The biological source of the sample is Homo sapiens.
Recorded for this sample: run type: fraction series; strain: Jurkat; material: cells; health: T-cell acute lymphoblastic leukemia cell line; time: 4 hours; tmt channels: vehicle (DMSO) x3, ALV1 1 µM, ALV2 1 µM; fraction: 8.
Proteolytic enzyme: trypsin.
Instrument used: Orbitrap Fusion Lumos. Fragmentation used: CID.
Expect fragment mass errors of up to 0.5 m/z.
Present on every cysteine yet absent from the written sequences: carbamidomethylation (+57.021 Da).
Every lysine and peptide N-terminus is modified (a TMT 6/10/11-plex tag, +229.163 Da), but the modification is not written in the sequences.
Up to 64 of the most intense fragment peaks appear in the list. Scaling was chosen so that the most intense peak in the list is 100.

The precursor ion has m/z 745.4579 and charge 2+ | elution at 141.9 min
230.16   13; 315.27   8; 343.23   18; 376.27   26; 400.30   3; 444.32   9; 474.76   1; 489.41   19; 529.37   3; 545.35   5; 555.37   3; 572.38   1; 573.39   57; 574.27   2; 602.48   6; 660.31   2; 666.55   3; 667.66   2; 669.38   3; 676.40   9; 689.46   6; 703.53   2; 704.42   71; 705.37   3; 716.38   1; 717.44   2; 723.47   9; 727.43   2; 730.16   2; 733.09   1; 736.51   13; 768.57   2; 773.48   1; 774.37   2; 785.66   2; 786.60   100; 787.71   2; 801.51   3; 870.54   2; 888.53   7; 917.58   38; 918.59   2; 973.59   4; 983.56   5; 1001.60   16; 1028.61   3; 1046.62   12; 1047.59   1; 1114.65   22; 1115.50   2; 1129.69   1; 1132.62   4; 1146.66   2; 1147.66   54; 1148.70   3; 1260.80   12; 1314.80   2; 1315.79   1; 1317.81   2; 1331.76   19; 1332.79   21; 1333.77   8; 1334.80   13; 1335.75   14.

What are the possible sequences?
ITEMPSIIK (prob. 99%)

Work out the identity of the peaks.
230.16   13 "none"; 315.27   8 "a1"; 343.23   18 "b1"; 376.27   26 "y1"; 400.30   3 "none"; 444.32   9 "b2"; 474.76   1 "none"; 489.41   19 "y2"; 529.37   3 "none"; 545.35   5 "a3"; 555.37   3 "b3-H2O"; 572.38   1 "none"; 573.39   57 "b3"; 574.27   2 "b3 M+1"; 602.48   6 "y3"; 660.31   2 "none"; 666.55   3 "none"; 667.66   2 "none"; 669.38   3 "none"; 676.40   9 "a4"; 689.46   6 "y4"; 703.53   2 "none"; 704.42   71 "b4"; 705.37   3 "b4 M+1"; 716.38   1 "none"; 717.44   2 "none"; 723.47   9 "none"; 727.43   2 "none"; 730.16   2 "none"; 733.09   1 "none"; 736.51   13 "precursor-H2O++"; 768.57   2 "y5-H2O"; 773.48   1 "none"; 774.37   2 "none"; 785.66   2 "none"; 786.60   100 "y5"; 787.71   2 "y5 M+1"; 801.51   3 "b5"; 870.54   2 "b6-H2O"; 888.53   7 "b6"; 917.58   38 "y6"; 918.59   2 "y6 M+1"; 973.59   4 "a7"; 983.56   5 "b7-H2O"; 1001.60   16 "b7"; 1028.61   3 "y7-H2O"; 1046.62   12 "y7"; 1047.59   1 "y7 M+1"; 1114.65   22 "b8"; 1115.50   2 "b8 M+1"; 1129.69   1 "y8-H2O"; 1132.62   4 "none"; 1146.66   2 "none"; 1147.66   54 "y8"; 1148.70   3 "y8 M+1"; 1260.80   12 "none"; 1314.80   2 "none"; 1315.79   1 "none"; 1317.81   2 "none"; 1331.76   19 "none"; 1332.79   21 "none"; 1333.77   8 "none"; 1334.80   13 "none"; 1335.75   14 "none".

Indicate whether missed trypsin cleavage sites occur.
It has none.